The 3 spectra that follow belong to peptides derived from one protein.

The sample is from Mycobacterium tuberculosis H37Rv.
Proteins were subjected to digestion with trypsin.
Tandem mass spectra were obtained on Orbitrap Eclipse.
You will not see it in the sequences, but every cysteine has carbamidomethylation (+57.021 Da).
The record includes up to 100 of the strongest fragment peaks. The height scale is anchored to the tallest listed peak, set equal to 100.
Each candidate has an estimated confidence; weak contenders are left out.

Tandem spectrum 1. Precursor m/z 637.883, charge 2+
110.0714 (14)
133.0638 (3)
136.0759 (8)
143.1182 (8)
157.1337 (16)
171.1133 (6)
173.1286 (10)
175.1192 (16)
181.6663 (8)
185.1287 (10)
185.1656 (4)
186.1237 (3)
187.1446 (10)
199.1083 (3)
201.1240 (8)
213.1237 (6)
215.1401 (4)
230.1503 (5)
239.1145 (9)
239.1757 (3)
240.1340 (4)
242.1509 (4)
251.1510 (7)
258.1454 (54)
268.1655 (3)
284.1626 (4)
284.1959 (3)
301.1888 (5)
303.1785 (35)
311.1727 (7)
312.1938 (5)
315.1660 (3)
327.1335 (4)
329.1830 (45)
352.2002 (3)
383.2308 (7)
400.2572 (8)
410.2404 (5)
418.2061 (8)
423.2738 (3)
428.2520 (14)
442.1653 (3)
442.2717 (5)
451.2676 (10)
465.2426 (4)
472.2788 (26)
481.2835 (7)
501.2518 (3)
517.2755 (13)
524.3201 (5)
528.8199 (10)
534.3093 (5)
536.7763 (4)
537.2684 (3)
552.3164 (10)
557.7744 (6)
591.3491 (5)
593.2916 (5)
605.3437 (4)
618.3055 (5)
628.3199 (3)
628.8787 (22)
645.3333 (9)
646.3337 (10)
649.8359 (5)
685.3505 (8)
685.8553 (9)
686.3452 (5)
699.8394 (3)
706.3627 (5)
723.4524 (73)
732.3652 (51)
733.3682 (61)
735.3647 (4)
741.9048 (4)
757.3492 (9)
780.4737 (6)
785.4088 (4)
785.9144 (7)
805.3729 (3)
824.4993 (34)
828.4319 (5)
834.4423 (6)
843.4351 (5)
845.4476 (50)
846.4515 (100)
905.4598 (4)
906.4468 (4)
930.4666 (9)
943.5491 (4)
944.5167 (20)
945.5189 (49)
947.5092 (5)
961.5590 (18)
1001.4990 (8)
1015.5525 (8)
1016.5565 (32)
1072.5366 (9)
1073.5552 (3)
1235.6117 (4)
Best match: SLLHTPLAGPLR (confidence 99%)
Peak assignments: 110.0714 immonium H, 173.1286 a2, 175.1192 y1, 201.1240 b2, 242.1509 LAG internal, 268.1655 GPL internal, 312.1938 TPL internal, 352.2002 LHT internal, 383.2308 TPLA internal, 423.2738 a4, 451.2676 b4, 472.2788 y9-H2O++, 481.2835 y9++, 524.3201 a5, 528.8199 y10-H2O++, 534.3093 b5-H2O, 552.3164 b5, 628.8787 p-H2O++, 723.4524 y7, 824.4993 y8, 943.5491 y9-H2O, 961.5590 y9
Probably co-isolated: ALTIDYYAASHDTLTTR [z=3] - 185.1287 b2, 591.3491 y5, 843.4351 y7, 930.4666 y8, 1001.4990 y9, 1072.5366 y10, 1235.6117 y11

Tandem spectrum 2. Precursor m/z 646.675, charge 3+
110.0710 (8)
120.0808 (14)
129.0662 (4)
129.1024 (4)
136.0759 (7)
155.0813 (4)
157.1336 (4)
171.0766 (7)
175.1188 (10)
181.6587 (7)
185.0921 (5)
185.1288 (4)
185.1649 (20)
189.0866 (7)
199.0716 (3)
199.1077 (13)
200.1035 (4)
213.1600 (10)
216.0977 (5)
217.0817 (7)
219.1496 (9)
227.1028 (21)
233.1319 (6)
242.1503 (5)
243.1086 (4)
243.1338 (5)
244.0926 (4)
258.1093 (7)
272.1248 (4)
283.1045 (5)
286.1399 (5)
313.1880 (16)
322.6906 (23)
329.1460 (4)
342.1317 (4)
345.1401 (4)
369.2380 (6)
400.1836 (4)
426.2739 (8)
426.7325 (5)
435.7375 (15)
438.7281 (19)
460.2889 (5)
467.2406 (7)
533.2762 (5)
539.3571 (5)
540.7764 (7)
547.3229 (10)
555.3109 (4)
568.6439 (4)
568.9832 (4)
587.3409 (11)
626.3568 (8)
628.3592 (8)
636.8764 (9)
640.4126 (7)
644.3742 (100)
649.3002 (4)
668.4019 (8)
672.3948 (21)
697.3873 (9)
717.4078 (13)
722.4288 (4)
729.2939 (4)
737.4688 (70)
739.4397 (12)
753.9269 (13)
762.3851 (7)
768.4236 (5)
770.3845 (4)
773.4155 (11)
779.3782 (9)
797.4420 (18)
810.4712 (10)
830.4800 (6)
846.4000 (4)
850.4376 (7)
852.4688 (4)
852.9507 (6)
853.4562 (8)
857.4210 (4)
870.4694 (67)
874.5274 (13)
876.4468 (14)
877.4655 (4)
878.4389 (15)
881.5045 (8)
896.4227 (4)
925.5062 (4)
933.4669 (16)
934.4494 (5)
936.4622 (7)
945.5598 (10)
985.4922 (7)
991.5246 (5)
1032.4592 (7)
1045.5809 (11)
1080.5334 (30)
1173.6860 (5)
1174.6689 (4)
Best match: TDQSYAVDIAHPPAALLR (confidence 99%)
Peak assignments: 110.0710 immonium H, 136.0759 immonium Y, 175.1188 y1, 189.0866 a2, 199.0716 b2-H2O, 217.0817 b2, 286.1399 AVD internal, 345.1401 b3, 369.2380 y7++, 587.3409 y11++, 628.3592 y12-NH3++, 636.8764 y12++, 640.4126 y6, 672.3948 y13++, 737.4688 y7, 753.9269 y14++, 797.4420 y15++, 852.4688 y16-H2O++, 852.9507 y16-NH3++, 853.4562 y16-NH3++ 13C, 874.5274 y8, 945.5598 y9, 1173.6860 y11
Probably co-isolated: IAQLLEAAAADPEPSTAIR [z=3] - 185.1288 b2, 313.1880 b3, 426.2739 b4, 460.2889 y4, 539.3571 b5, 547.3229 y5, 644.3742 y6, 668.4019 b6, 739.4397 b7, 773.4155 y7, 810.4712 b8, 870.4694 y8, 881.5045 b9, 985.4922 y9

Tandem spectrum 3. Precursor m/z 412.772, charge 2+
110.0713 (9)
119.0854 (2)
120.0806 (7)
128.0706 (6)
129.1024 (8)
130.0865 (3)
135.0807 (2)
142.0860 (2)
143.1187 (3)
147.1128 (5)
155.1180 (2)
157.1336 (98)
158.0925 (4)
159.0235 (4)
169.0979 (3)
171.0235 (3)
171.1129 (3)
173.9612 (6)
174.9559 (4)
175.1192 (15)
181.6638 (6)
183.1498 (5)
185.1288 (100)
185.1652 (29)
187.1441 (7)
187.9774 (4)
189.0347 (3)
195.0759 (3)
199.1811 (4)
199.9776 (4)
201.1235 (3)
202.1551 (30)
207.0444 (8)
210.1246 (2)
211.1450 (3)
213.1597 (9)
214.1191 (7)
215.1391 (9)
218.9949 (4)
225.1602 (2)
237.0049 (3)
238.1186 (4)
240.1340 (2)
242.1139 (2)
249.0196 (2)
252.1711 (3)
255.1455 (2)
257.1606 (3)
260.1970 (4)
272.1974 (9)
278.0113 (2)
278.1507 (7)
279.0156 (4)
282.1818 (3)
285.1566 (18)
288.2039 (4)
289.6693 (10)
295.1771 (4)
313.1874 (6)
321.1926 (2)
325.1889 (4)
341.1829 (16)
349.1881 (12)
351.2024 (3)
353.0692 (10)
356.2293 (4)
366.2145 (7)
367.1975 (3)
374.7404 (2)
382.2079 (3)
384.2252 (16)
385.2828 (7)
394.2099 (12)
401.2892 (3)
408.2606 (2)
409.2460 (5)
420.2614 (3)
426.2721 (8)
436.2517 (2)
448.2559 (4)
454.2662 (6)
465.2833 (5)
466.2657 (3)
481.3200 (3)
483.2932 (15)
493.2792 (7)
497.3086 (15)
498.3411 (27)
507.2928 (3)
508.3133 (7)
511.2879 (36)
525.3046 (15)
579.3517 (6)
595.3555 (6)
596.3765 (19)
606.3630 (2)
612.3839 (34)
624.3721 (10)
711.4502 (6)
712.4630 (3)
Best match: LVNPILR (confidence 99%)
Peak assignments: 158.0925 y1-NH3, 175.1192 y1, 185.1652 a2, 213.1597 b2, 288.2039 y2, 356.2293 y6++, 401.2892 y3, 498.3411 y4, 595.3555 y5-NH3, 612.3839 y5, 711.4502 y6

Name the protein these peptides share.
Conserved protein (Rv0580c, O53777).

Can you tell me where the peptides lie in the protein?
TDQSYAVDIAHPPAALLR (2-19), LVNPILR (20-26), SLLHTPLAGPLR (27-38).

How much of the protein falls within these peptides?
37 of its 163 residues (23%).